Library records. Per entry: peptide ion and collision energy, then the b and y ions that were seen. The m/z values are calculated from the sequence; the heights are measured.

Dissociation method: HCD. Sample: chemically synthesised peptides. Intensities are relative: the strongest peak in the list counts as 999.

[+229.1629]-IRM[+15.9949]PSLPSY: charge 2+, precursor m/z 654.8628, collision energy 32
182.081: 60 "y1"
269.113: 190 "y2"
343.254: 60 "b1"
366.166: 999 "y3"
415.741: 110 "b5 2+"
472.283: 170 "b6 2+"
479.250: 60 "y4"
499.355: 70 "b2"
520.810: 80 "b7 2+"
564.326: 130 "b8 2+"
663.335: 50 "y6"
830.476: 40 "b5"
943.560: 240 "b6"
966.471: 10 "y8"
1127.644: 10 "b8"

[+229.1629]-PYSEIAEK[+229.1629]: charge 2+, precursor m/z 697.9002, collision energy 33
327.223: 40 "b1"
376.276: 999 "y1"
490.286: 320 "b2"
505.318: 440 "y2"
576.355: 759 "y3"
577.318: 260 "b3"
689.440: 699 "y4"
706.361: 899 "b4"
818.482: 300 "y5"
819.445: 529 "b5"
890.482: 420 "b6"
905.514: 450 "y6"
1019.525: 350 "b7"
1068.578: 200 "y7"

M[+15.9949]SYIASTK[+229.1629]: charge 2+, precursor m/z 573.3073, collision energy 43
235.075: 999 "b2"
376.276: 929 "y1"
398.138: 669 "b3"
477.323: 380 "y2"
564.355: 629 "y3"
635.393: 649 "y4"
748.477: 120 "y5"